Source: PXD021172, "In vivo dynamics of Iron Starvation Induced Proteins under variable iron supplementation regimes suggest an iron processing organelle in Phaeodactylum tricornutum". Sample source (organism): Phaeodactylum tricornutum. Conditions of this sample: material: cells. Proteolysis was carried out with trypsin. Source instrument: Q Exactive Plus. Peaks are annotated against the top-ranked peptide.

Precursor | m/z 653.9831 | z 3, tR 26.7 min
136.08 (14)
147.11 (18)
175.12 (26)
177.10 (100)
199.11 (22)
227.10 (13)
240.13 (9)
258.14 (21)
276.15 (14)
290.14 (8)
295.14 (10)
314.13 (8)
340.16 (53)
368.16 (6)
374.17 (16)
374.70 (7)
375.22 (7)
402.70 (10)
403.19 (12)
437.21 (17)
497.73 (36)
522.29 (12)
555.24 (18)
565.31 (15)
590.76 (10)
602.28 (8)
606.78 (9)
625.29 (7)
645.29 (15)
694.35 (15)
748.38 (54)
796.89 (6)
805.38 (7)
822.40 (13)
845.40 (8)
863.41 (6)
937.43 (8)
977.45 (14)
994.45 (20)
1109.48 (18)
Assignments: 147.11 -> y1 +K; 276.15 -> y2 +E; 375.22 -> y3 +V; 522.29 -> y4 +F; 748.38 -> y6 +PE; 374.70 -> y6^2+; 863.41 -> y7 +D; 977.45 -> y8 +N; 796.89 -> y13^2+; 368.16 -> b2 +(cam)-FY; 625.29 -> b4 +KE; 606.78 -> b9^2+; 258.14 -> y2-H2O; 845.40 -> y7-H2O; 177.10 -> a1; 340.16 -> a2; 199.11 -> PE-CO internal; 227.10 -> PE internal; 374.17 -> PEF internal; 602.28 -> PEFVE internal; 136.08 -> imm Y
Peptide matches:
1. (cam)-FYKEETKNDPEFVEK: 70%